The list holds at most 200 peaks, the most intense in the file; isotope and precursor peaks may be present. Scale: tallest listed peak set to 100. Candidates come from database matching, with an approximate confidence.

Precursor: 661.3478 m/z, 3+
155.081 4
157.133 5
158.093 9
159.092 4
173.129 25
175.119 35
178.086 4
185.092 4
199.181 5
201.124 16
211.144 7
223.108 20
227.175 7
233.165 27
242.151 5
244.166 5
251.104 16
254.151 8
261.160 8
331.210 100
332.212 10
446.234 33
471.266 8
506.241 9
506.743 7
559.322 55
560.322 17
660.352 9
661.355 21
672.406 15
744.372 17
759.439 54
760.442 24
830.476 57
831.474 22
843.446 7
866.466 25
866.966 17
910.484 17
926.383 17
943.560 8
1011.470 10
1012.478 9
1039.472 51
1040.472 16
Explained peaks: 331.210 [y3], 830.476 [y8], 559.322 [y5], 759.439 [y7], 1039.472 [b9], 175.119 [y1], 446.234 [y4], 173.129 [int SL-CO], 866.466 [y16 2+], 760.442 [y7 isotope], 831.474 [y8 isotope], 223.108 [a2], 926.383 [b8], 866.966 [y16 2+ isotope], 560.322 [y5 isotope], 201.124 [int SL], 1040.472 [b9 isotope], 251.104 [b2], 672.406 [y6], 332.212 [y3 isotope], 158.093 [y1-NH3], 943.560 [y9], 227.175 [int LL], 199.181 [int LL-CO]
Sequences that fit: {"YSSTERDSLLASLLDGVR": 0.99}
Elemental formula: C84H140N24O31 | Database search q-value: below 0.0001 | Protein match: DnaJ heat shock protein family (Hsp40) member C13 (Dnajc13, D4AFX7) | Protein's organism: Mus musculus | Residues whose order the peaks leave open: Y1-S2, S3-S8, G16-V17

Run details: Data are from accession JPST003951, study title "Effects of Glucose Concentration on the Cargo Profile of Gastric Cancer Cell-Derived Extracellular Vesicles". The sample analysed here came from Mus musculus. EVs isolated from conditioned media of GAN-KP cells; proteins analysed by LC-MS/MS on a Q Exactive and searched against SwissProt Mus musculus. Experimental condition: strain: GAN-KP gastric cancer cells; material: extracellular vesicles from conditioned medium. The protease used was trypsin. Instrument | Q Exactive.